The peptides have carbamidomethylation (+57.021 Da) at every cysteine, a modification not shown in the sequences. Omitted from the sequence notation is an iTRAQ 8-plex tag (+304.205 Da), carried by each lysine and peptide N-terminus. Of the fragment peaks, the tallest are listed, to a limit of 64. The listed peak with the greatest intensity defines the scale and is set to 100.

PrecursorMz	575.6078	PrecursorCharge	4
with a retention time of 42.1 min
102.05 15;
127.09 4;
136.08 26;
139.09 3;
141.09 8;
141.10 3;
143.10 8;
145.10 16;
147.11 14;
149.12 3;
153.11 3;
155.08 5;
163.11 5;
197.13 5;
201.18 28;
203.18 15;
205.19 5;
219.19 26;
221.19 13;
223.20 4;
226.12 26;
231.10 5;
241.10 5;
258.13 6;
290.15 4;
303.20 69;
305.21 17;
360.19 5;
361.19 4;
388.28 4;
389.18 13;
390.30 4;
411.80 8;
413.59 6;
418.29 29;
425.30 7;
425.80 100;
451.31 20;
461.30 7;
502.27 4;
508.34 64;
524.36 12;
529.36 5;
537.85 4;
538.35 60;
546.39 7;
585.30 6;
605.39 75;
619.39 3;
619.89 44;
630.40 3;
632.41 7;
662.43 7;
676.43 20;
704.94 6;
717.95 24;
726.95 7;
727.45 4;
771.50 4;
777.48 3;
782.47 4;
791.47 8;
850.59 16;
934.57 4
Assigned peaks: {"b2 2+": 425.80, "y3": 605.39, "y3 2+": 303.20, "y2": 508.34, "b4 2+": 538.35, "b5 2+": 619.89, "b1": 418.29, "immonium Y": 136.08, "int. PQ": 226.12, "b7-H2O 2+": 717.95, "b6 2+": 676.43, "y1": 451.31, "tag ion": 305.21, "b2": 850.59, "immonium E": 102.05, "int. PQY": 389.18, "b8 2+": 791.47, "b7 2+": 726.95, "int. TE": 231.10, "int. PG": 155.08, "int. PG-CO": 127.09, "b8-H2O 2+": 782.47, "a1": 390.30}
Match: LKPQYLTEIPGK (99%)
Elemental formula: C86[13C]21H179N24[15N]3O27
Calculated mass: 2298.4079 Da
Precursor error: -2.5 ppm
Matched intensity: 69%
Bonds covered: 10 of 11
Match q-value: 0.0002

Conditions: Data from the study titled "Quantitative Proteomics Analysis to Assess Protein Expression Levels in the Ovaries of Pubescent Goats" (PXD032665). The origin of the sample is Capra hircus. Conditions of this sample: strain: Anhui white goat; material: ovary; itraq mix: prepubertal and pubertal ovaries. Digestion protease: trypsin. Data acquired on Q Exactive HF.